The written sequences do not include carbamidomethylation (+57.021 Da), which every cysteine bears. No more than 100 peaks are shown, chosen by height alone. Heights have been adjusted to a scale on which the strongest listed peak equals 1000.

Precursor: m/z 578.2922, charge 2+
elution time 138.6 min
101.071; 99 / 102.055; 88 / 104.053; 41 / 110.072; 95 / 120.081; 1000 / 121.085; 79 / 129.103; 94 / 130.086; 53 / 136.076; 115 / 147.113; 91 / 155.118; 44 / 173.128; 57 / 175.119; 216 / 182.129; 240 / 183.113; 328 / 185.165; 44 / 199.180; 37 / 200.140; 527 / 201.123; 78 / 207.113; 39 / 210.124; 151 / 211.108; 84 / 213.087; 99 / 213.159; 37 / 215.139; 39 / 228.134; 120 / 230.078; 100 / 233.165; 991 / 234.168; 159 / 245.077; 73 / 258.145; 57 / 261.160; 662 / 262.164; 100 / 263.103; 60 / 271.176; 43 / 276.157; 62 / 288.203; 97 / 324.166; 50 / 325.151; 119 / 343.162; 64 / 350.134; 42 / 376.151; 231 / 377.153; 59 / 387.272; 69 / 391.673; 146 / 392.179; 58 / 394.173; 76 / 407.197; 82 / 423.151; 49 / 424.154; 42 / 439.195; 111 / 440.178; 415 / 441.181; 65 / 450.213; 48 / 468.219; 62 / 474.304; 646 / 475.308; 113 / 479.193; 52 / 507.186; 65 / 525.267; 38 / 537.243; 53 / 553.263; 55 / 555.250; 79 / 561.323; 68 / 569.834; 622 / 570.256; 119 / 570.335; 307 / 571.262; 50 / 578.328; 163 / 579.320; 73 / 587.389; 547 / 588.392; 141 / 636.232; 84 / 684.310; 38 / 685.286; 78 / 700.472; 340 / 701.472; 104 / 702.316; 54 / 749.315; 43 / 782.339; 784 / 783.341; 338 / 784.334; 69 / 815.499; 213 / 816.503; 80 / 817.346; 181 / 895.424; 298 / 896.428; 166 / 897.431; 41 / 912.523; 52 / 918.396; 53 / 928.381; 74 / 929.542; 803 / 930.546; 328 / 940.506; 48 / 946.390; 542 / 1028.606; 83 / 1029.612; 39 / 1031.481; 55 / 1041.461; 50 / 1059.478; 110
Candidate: FLLPDYMEK (0.99)
Formula: C55H82N10O15S | Precursor mass error: +1.4 ppm | Backbone bonds with an ion: 7 of 8 | Neutral mass: 1154.570 Da | Order taken from the database: F1-L2
Peak annotations:
imm E 102.055
imm M 104.053
imm F 120.081
imm F iso1 121.085
y1-H2O 129.103
y1-NH3 130.086
imm Y 136.076
y1 147.113
a2 233.165
a2 iso1 234.168
y2-H2O 258.145
b2 261.160
b2 iso1 262.164
y2 276.157
int(PDY) 376.151
int(PDY) iso1 377.153
y6++ 391.673
y3 407.197
int(YME) 424.154
y4 570.256
y4 iso1 571.262
int(PDYME) 636.232
y5 685.286
y6 782.339
y6 iso1 783.341
y7 895.424
y7 iso1 896.428
y7 iso2 897.431
Looks chimeric with: QVNDLISVLR, 2+, precursor 578.84. Ions: y1 175.119, b2 228.134, y2 288.203, y3 387.272, y4 474.304, y5 587.389, y6 700.472, y7 815.499, y8 929.542, y9 1028.606

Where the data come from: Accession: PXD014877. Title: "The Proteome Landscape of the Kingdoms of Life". Experimental condition: organism: Gallus gallus; fraction: high-pH fraction 7. enzyme=trypsin. Spectra from Q Exactive, fragmentation method HCD.